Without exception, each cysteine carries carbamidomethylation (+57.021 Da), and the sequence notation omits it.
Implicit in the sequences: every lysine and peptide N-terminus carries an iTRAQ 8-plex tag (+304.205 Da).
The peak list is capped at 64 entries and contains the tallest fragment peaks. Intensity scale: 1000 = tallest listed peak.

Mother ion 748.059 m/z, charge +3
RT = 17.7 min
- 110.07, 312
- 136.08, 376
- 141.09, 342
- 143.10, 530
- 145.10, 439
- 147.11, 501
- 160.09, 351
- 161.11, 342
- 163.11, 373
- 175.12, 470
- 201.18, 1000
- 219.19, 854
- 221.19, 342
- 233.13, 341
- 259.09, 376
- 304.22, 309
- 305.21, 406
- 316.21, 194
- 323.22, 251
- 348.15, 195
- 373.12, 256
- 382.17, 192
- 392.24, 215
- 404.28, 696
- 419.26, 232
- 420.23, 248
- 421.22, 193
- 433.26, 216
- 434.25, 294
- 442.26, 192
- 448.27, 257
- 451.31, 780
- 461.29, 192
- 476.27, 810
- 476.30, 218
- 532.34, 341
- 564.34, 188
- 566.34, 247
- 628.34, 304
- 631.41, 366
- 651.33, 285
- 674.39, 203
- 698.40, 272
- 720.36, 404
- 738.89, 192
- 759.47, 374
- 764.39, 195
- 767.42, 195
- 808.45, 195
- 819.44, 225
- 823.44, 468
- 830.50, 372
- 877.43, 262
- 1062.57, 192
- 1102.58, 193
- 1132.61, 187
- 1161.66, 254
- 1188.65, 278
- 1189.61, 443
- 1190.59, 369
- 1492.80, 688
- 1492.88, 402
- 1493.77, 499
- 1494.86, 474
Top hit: GNPM(ox)WNQLQVSTDK
Certainty: probable, 90%
Modified residues: oxidation on M4; Elemental formula: C83[13C]14H156N26[15N]2O30S; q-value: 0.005; Precursor neutral mass: 2241.155 Da; Order taken from the database: G1-N2, P3-M4, W5-T12
Fragment ions:
451.31  y1 +K
566.34  y2 +D
476.27  b2 +GN
720.36  b4 +PM(ox)
305.21  tag ion

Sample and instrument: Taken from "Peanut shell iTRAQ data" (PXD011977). The sample material stems from Arachis hypogaea. Sample conditions: run type: fraction series; material: shell; extract: high-pH reversed-phase peptide fraction; itraq channels: mixed treatment conditions. Proteins were proteolysed with trypsin. These spectra were measured on TripleTOF 5600.